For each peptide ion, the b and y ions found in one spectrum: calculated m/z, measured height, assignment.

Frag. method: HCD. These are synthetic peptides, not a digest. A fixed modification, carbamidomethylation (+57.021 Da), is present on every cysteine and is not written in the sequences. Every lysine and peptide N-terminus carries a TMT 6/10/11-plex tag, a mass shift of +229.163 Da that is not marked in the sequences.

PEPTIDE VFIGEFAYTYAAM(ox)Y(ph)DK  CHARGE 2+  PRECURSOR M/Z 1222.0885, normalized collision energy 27
329.239	45	b1
376.276	100	y1
476.307	30	b2
491.303	10	y2
589.391	48	b3
646.413	10	b4
734.332	9	y3
775.455	30	b5
881.368	9	y4
922.524	25	b6
952.405	19	y5
993.561	31	b7
1023.442	13	y6
1156.624	23	b8
1186.505	12	y7
1257.672	15	b9
1287.553	13	y8
1420.735	6	b10
1450.616	7	y9
1491.772	7	b11
1521.653	7	y10
1668.722	7	y11
1854.786	9	y13

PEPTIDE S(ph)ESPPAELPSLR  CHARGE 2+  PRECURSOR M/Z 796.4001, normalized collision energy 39
175.119	100	y1
288.203	15	y2
375.235	4	y3
397.169	22	b1
441.756	7	y8^2
472.288	63	y4
490.282	13	y9^2
526.211	6	b2
585.372	96	y5
613.243	10	b3
714.414	11	y6
785.452	9	y7
882.504	36	y8
979.557	73	y9
1007.428	7	b7
1066.589	35	y10
1195.632	15	y11

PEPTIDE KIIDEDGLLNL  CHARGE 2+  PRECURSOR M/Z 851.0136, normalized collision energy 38
246.145	8	y2
359.229	1	y3
529.334	7	y5
586.850	52	b6^2
587.428	6	b1
615.361	100	b7^2
671.903	54	b8^2
700.512	4	b2
728.445	13	b9^2
785.466	7	b10^2
813.596	3	b3
928.623	7	b4
1057.666	2	b5
1172.693	6	b6
1229.714	9	b7
1342.798	6	b8
1455.882	1	b9